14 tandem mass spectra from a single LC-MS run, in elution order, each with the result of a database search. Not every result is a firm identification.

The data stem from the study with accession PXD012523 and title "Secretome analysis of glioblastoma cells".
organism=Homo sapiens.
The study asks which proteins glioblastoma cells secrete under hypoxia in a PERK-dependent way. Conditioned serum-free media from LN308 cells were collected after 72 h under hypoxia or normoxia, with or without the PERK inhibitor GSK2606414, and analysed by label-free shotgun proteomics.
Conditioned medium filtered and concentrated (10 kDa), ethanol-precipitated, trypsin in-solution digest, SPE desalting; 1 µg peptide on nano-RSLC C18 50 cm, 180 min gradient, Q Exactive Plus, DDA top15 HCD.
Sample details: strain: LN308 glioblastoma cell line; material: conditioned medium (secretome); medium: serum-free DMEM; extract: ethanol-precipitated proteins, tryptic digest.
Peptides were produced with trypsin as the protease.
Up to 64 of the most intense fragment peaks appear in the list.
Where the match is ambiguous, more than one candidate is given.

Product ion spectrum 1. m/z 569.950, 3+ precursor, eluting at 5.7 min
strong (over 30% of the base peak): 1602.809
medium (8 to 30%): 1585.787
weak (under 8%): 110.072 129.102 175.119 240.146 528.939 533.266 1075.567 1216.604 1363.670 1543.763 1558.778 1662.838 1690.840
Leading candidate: [+57.0215]-RMFGGPGTASRPSSSR [very low]
Annotation:
175.119 y1
533.266 y5
1216.604 y13
1363.670 y14

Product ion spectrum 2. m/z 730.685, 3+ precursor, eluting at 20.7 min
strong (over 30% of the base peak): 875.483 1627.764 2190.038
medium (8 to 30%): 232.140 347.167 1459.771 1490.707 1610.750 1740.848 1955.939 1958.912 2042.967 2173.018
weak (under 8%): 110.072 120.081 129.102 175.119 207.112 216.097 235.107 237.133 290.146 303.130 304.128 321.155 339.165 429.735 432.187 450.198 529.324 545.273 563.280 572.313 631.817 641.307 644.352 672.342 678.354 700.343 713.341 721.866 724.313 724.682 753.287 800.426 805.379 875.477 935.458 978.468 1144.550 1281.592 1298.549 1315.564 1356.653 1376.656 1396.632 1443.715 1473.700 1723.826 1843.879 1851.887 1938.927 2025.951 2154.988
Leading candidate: FSSQIHNNGQSDFRPKN[+0.9840]GR [very high]
Calculated monoisotopic mass: 2189.0362 Da
Annotation:
110.072 imm. H
120.081 imm. F
175.119 y1
207.112 a2
216.097 internal SQ
232.140 y2
235.107 b2
303.130 internal SSQ
304.128 b3-H2O
347.167 y3
429.735 y7-NH3²⁺
432.187 b4-H2O
450.198 b4
529.324 internal FRPK
545.273 b5-H2O
563.280 b5
572.313 y5
631.817 y11²⁺
672.342 a6
700.343 b6
724.682 parent-H2O³⁺
805.379 y14-H2O²⁺
875.483 y7
978.468 y17²⁺
1315.564 b12
1376.656 y12
1490.707 y13
1610.750 y14-NH3
1627.764 y14
1723.826 y15-NH3
1740.848 y15
1843.879 b16
1851.887 y16-NH3
1938.927 y17-NH3
1955.939 y17
1958.912 b17
2025.951 y18-NH3
2042.967 y18
2190.038 parent

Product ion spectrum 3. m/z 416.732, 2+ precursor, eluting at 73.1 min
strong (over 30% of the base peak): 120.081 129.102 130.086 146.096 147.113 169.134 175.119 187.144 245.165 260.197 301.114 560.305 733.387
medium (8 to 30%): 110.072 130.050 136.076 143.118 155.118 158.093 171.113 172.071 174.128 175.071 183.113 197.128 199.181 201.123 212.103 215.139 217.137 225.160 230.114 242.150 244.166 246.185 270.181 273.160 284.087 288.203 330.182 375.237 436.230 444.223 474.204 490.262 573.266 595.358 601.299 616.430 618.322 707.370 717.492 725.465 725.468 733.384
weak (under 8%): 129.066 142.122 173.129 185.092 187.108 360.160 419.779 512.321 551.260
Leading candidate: [+26.0157]-VFGNEIK [high]
Calculated monoisotopic mass: 831.4491 Da
Annotation:
120.081 imm. F
129.102 y1-H2O
130.086 y1-NH3
147.113 y1
245.165 a2
260.197 y2
273.160 b2
301.114 internal GNE
330.182 b3
444.223 b4
560.305 y5
573.266 b5
707.370 y6

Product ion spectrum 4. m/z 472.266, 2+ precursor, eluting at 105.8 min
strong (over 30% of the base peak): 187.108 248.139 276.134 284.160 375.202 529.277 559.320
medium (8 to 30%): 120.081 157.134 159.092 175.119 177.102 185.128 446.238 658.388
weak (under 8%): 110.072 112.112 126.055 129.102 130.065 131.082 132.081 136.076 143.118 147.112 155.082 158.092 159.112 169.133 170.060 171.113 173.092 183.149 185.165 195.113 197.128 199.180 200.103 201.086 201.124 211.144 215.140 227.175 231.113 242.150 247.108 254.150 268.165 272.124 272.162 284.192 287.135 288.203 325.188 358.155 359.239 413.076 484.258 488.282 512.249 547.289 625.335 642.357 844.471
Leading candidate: [+57.0215]-FAVATLPPA [moderate]
Annotation:
120.081 imm. F
143.118 internal AV-CO
155.082 internal AT-H2O
171.113 internal AV
173.092 internal AT
177.102 a1
183.149 internal LP-CO
187.108 y2
195.113 internal PP
197.128 internal TL-H2O
211.144 internal LP
215.140 internal TL
242.150 internal AVA
248.139 a2
254.150 internal VAT-H2O
272.162 internal VAT
276.134 b2
284.160 y3
375.202 b3
446.238 b4
529.277 b5-H2O
547.289 b5
642.357 b6-H2O

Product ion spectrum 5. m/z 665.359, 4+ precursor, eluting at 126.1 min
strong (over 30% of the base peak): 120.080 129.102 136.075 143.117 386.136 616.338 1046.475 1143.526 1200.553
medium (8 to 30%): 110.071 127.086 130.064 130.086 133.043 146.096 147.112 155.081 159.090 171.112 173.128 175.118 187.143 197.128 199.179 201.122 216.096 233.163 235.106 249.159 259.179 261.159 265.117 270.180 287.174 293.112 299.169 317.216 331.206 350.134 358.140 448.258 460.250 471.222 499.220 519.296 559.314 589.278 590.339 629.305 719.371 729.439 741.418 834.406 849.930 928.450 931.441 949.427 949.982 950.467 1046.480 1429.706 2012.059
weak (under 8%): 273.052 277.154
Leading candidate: GIQSFLLSIYNEHGIQQIGVEVGR with an M+1 precursor [high]
Calculated monoisotopic mass: 2656.3973 Da
Annotation:
110.071 imm. H
120.080 imm. F
136.075 imm. Y
143.117 a2
171.112 b2
175.118 y1
270.180 internal IGV
299.169 b3
331.206 y3
460.250 y4
559.314 y5
616.338 y6
741.418 b7-H2O
849.930 y15²⁺
949.982 y17²⁺
2012.059 y18

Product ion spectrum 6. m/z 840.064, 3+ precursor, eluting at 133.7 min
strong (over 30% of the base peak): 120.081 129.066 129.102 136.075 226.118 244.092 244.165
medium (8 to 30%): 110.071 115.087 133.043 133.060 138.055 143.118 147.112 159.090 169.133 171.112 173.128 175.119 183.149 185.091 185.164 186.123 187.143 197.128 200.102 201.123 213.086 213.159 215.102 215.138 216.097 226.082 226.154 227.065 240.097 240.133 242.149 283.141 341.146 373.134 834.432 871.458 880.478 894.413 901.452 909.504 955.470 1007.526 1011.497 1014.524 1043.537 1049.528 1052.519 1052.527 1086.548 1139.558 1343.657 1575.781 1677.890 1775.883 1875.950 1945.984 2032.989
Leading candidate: DQELYFFH[+57.0215]ELSPGSC[+57.0215]FFLPK [very low]
Annotation:
110.071 imm. H
120.081 imm. F
129.102 y1-H2O
133.043 imm. C(cam)
136.075 imm. Y
147.112 y1
216.097 a2
226.082 b2-H2O
226.154 y2-H2O
227.065 b2-NH3
244.092 b2
244.165 y2
373.134 b3
955.470 y8
1052.527 y9
1139.558 y10
1575.781 y13
2032.989 y16

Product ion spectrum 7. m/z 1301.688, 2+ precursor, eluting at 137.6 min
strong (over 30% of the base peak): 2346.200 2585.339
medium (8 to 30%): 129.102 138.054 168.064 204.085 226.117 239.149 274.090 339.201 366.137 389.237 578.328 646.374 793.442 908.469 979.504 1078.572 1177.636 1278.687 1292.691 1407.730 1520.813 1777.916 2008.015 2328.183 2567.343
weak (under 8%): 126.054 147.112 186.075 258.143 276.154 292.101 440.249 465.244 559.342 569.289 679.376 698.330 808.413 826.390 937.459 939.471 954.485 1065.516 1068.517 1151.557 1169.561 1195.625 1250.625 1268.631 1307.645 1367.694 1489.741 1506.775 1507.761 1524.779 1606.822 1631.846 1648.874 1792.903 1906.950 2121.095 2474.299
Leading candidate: none found

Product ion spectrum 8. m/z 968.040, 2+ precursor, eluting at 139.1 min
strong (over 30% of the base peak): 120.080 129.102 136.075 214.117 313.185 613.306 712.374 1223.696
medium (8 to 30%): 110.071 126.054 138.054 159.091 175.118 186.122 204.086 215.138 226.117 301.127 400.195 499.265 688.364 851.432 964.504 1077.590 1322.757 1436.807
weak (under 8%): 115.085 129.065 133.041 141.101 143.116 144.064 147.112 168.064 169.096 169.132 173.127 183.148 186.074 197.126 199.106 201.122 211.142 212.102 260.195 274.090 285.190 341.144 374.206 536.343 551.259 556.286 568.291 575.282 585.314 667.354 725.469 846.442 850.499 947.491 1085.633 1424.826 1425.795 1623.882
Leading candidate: [+57.0215]-VGVWNVPYISNIYLIK [moderate]
Annotation:
129.102 a1
136.075 imm. Y
147.112 y1
159.091 imm. W
169.132 internal VP-CO
173.127 internal IS-CO
186.122 a2
197.126 internal VP
201.122 internal IS
214.117 b2
260.195 y2
285.190 a3
301.127 internal WN
313.185 b3
374.206 internal PYI
400.195 internal VWN
499.265 b4
536.343 y4
575.282 internal PYISN
585.314 a5
613.306 b5
688.364 internal PYISNI
712.374 b6
850.499 y7
1223.696 y10
1322.757 y11
1436.807 y12

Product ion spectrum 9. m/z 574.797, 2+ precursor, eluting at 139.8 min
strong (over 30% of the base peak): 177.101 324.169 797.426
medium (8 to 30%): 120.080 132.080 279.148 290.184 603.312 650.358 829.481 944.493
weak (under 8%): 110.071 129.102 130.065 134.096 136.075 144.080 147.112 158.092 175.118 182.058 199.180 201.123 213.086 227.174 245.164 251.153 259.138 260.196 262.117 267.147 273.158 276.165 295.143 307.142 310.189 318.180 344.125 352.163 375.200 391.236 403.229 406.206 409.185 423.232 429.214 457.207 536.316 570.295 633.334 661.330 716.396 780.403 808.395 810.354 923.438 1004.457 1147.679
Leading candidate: [+57.0215]-FFFNIFTR [high]
Calculated monoisotopic mass: 1147.5815 Da
Annotation:
120.080 imm. F
158.092 y1-NH3
175.118 y1
177.101 a1
259.138 y2-NH3
262.117 internal FN
267.147 internal FF-CO
276.165 y2
295.143 internal FF
324.169 a2
352.163 b2
375.200 internal FNI
406.206 y3-NH3
409.185 internal FFN
423.232 y3
536.316 y4
633.334 y5-NH3
650.358 y5
780.403 y6-NH3
797.426 y6
944.493 y7

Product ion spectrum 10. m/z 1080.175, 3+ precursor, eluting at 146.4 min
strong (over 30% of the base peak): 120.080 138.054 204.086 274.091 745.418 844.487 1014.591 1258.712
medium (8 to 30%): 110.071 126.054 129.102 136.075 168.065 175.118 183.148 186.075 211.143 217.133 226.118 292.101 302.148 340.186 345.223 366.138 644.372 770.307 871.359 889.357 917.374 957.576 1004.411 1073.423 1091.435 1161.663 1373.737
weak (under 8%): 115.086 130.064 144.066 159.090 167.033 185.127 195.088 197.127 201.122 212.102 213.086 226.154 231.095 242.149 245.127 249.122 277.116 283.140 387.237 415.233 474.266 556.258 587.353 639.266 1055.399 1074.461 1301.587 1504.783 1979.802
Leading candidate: GHLESDMFSSPLETDSMDPFGLVTGLEAVR with an M+1 precursor [very high]
Calculated monoisotopic mass: 3236.5006 Da
Annotation:
110.071 imm. H
120.080 imm. F
175.118 y1
183.148 internal PL-CO
195.088 b2
201.122 internal VT
211.143 internal PL
213.086 internal DP
217.133 internal PF-CO
231.095 internal ET
245.127 internal PF
302.148 internal PFG
340.186 internal PLE
345.223 y3
415.233 internal PFGL
474.266 y4
556.258 internal PLETD
587.353 y5
639.266 b6
644.372 y6
745.418 y7
770.307 b7
844.487 y8
917.374 b8
957.576 y9
1004.411 b9
1014.591 y10
1073.423 b10-H2O
1091.435 b10
1161.663 y11
1258.712 y12
1301.587 b12
1373.737 y13
1504.783 y14
1979.802 b18

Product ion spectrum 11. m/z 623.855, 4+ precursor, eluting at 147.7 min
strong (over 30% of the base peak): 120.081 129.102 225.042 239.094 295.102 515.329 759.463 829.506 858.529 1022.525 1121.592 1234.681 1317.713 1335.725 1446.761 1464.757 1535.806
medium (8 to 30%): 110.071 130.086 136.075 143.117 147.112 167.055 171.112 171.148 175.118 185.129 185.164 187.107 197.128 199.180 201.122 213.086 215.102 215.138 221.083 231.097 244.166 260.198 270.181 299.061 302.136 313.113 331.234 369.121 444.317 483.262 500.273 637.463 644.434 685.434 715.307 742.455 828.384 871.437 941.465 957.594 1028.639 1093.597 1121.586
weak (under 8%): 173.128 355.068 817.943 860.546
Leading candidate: TKVH[+57.0215]AELADVLTEAVVDSILAIK [low]; else TK[+57.0215]VHAELADVLTEAVVDSILAIK [very low]; else [+57.0215]-TKVHAELADVLTEAVVDSILAIK [very low]
The peaks do not settle the modification site.
Annotation (best match):
110.071 imm. H
129.102 y1-H2O
130.086 y1-NH3
143.117 internal AV-CO
147.112 y1
171.112 internal AV
173.128 internal SI-CO
185.129 internal LA
187.107 internal DV-CO
197.128 internal LT-H2O
201.122 internal SI
213.086 internal TE-H2O
215.102 internal DV
215.138 internal LT
231.097 internal TE
260.198 y2
270.181 internal AVV
302.136 internal TEA
331.234 y3
444.317 y4
644.434 y6
759.463 y7
817.943 b15²⁺
858.529 y8
957.594 y9
1022.525 b9
1028.639 y10
1093.597 a10
1121.592 b10
1234.681 b11
1317.713 b12-H2O
1335.725 b12
1446.761 b13-H2O
1464.757 b13
1535.806 b14

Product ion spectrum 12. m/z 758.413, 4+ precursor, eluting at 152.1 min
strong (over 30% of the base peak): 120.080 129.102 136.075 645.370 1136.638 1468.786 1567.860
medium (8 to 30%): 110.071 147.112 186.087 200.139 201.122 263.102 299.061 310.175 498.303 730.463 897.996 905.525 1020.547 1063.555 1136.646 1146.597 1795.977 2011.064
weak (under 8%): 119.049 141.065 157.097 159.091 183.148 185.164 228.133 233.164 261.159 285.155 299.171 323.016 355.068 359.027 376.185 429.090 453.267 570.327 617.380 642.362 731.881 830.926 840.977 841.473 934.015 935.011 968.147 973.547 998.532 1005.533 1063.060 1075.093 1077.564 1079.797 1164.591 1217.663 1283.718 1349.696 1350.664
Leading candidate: RDILFLFDGSANLVGQFPVVRDFLYK with an M+1 precursor [very high]
Calculated monoisotopic mass: 3028.6175 Da
Annotation:
120.080 imm. F
129.102 y1-H2O
136.075 imm. Y
147.112 y1
157.097 internal VG
186.087 internal AN
200.139 internal NL-CO
228.133 internal NL
233.164 internal LF-CO
261.159 internal LF
263.102 internal FD
285.155 internal VGQ
299.171 internal ANL
310.175 y2
376.185 internal LFD
453.267 b7²⁺
498.303 b4
570.327 y4
617.380 a5
642.362 y10²⁺
645.370 b5
731.881 b13²⁺
840.977 y14²⁺
841.473 y14²⁺ isotope
897.996 y15²⁺
905.525 b7
1005.533 y18²⁺
1020.547 b8
1063.060 y19²⁺
1063.555 y19²⁺ isotope
1077.564 b9
1136.646 y9
1146.597 b10-H2O
1164.591 b10
1283.718 y10
1349.696 b12
1468.786 y12
1567.860 y13

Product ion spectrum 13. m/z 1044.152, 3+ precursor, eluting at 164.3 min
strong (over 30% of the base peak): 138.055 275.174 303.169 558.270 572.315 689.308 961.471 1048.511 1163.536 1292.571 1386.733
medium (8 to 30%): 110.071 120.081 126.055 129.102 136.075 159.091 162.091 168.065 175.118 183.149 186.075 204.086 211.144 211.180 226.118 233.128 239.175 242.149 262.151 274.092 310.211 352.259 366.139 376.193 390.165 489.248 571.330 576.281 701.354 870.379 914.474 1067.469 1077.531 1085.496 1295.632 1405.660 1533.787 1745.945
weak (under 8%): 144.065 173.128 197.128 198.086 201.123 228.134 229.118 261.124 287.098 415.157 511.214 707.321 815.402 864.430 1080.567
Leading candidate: [+26.0157]-IYWSMYQSLQGNDLLEDSPYEPVNSR [high]
Calculated monoisotopic mass: 3129.4390 Da
Annotation:
136.075 imm. Y
159.091 imm. W
173.128 internal SL-CO
175.118 y1
197.128 internal PV
201.123 internal SL
229.118 internal DL
233.128 internal PY-CO
242.149 internal LQ
261.124 internal PY
262.151 y2
275.174 a2
287.098 internal GND
303.169 b2
376.193 y3
390.165 internal PYE
415.157 internal QGND
489.248 b3
558.270 b4-H2O
572.315 y5
576.281 b4
689.308 b5-H2O
701.354 y6
707.321 b5
864.430 y7
870.379 b6
961.471 y8
1048.511 y9
1067.469 b8-H2O
1163.536 y10
1292.571 y11
1405.660 y12

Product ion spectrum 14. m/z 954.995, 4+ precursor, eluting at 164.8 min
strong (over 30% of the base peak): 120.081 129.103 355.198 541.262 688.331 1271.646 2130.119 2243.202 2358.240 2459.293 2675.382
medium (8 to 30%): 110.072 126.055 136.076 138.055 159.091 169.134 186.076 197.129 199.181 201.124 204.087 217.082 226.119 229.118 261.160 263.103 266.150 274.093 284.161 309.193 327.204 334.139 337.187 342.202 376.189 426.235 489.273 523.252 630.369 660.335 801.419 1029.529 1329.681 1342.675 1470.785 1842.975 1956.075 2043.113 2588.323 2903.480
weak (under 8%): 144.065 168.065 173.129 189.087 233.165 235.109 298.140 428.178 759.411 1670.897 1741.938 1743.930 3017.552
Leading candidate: [+26.0157]-LGSAADFLLDISETDLSSLTASIKAPSGRDEPC[+57.0215]LLK [high]
Calculated monoisotopic mass: 3815.9503 Da
Annotation:
120.081 imm. F
129.103 y1-H2O
169.134 a2
173.129 internal IS-CO
189.087 internal SE-CO
197.129 b2
201.124 internal IS
217.082 internal SE
229.118 internal LD
233.165 internal FL-CO
235.109 internal DF-CO
261.160 internal FL
263.103 internal DF
266.150 b3-H2O
284.161 b3
327.204 a4
334.139 internal ADF
337.187 b4-H2O
342.202 internal LLD
355.198 b4
376.189 internal DFL
426.235 b5
489.273 internal DFLL
523.252 b6-H2O
541.262 b6
630.369 y5
660.335 a7
688.331 b7
759.411 y6
801.419 b8
1029.529 b10
1271.646 y11
1329.681 y25-NH3²⁺
1342.675 y12
1470.785 y13
1670.897 y15
1741.938 y16
1842.975 y17
1956.075 y18
2043.113 y19
2130.119 y20
2243.202 y21
2358.240 y22
2459.293 y23
2588.323 y24
2675.382 y25
2903.480 y27